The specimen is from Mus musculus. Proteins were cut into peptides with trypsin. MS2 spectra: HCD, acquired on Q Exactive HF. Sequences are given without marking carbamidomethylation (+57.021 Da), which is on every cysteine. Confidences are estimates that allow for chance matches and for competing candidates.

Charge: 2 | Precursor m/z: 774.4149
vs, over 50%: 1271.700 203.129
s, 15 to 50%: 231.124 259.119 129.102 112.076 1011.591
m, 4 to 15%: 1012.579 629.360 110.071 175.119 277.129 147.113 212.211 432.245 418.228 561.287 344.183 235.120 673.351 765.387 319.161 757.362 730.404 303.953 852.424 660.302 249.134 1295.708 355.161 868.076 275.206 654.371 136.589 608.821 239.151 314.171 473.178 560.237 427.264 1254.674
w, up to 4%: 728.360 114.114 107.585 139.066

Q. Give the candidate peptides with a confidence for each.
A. [Acetyl]-PHPYPALTPEQKK, confident

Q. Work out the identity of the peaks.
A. H immonium = 110.071 | a1+ = 112.076 | y1-H2O+ = 129.102 | y1+ = 147.113 | internal-HP = 235.120 | a2+ = 249.134 | b2-H2O+ = 259.119 | y2+ = 275.206 | b2+ = 277.129 | internal-PEQ = 355.161 | y5+ = 629.360 | y6+ = 730.404 | y9+ = 1011.591 | y11-NH3+ = 1254.674 | y11+ = 1271.700